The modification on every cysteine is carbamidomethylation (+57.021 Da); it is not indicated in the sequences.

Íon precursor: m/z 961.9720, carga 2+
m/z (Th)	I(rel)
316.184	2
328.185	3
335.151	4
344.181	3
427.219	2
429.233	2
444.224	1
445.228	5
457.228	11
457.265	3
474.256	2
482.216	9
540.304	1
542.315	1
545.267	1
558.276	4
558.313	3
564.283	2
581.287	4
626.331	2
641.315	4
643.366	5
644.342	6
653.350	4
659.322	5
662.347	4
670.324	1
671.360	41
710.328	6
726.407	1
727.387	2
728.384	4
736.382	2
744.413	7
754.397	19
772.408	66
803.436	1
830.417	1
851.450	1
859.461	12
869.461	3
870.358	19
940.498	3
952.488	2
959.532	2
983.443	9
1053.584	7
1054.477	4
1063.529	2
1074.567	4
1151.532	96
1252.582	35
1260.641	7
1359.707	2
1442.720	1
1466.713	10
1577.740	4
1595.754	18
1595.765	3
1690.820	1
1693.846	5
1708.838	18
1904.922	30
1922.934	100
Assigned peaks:
internal K[hydroxyisobutyryl]T 316.184
b3 328.185
y2 335.151
internal EK[hydroxyisobutyryl] 344.181
internal EK[hydroxyisobutyryl]T-H2O 427.219
a4 429.233
internal EK[hydroxyisobutyryl]T 445.228
b4 457.228
internal IEK[hydroxyisobutyryl] 457.265
y3 482.216
internal IEK[hydroxyisobutyryl]T 558.313
y4 581.287
a5 643.366
b5-H2O 653.350
internal PALCEV 670.324
b5 671.360
y5 710.328
a6 744.413
b6-H2O 754.397
b6 772.408
b7-H2O 851.450
b7 869.461
y6 870.358
b8 940.498
y7 983.443
b9 1053.584
y8 1054.477
y9 1151.532
y10 1252.582
y11 1466.713
y12-H2O 1577.740
y12 1595.754
y13-H2O 1690.820
y13 1708.838
prec 1922.934
Best candidate: DVIEK[hydroxyisobutyryl]TPALCEVFCR
Match probability: 0.90
Modifications: hydroxyisobutyrylation on K5
Elemental formula: C83H135N21O27S2
Bonds covered: 12 of 14
Protein match: Glutathione hydrolase 1 proenzyme (Ggt1, Q60928)
Protein positions: 182-196
Organism: Mus musculus
Order not shown by the fragments: D1-V2, C14-R15

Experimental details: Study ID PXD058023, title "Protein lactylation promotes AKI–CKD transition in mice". Taxon: Mus musculus. Protease used: trypsin. MS/MS acquired on timsTOF Pro. The software merged each recognised isotope cluster into one peak at charge 1.